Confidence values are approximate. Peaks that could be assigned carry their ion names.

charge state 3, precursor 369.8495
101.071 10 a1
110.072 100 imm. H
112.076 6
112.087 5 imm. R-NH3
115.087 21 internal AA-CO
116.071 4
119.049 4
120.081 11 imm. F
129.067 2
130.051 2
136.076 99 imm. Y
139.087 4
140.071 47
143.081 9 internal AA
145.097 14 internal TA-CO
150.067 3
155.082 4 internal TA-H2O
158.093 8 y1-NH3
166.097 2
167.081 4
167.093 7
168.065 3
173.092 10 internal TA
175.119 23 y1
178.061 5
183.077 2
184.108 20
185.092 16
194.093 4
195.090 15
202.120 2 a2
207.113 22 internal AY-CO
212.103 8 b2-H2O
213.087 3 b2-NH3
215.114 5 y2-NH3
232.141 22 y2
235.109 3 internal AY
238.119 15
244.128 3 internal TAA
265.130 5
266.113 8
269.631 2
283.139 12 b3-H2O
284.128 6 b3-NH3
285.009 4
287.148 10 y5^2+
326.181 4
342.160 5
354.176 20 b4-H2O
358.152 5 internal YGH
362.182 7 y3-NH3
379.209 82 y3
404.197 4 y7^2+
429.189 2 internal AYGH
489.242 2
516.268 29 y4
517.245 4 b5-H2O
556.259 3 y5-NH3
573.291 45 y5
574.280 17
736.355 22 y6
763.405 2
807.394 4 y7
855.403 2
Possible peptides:
1) QTAAYGHFGR (confidence 99%)
Formula: C49H70N16O14; Monoisotopic mass: 1106.5257 Da; Mass error: +0.8 ppm; Bonds covered: 7 of 9; From protein: S-adenosylmethionine synthase (metK, P54419); Protein positions: 368-377; Precursor neutral mass: 1106.527 Da; Order not fixed by the main ion series: Q1-A3

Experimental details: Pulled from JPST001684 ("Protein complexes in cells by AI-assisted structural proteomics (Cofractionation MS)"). Sample species: Bacillus subtilis subsp. subtilis str. 168. The peptides come from proteins digested with trypsin. Measurements were performed with Q Exactive as the instrument.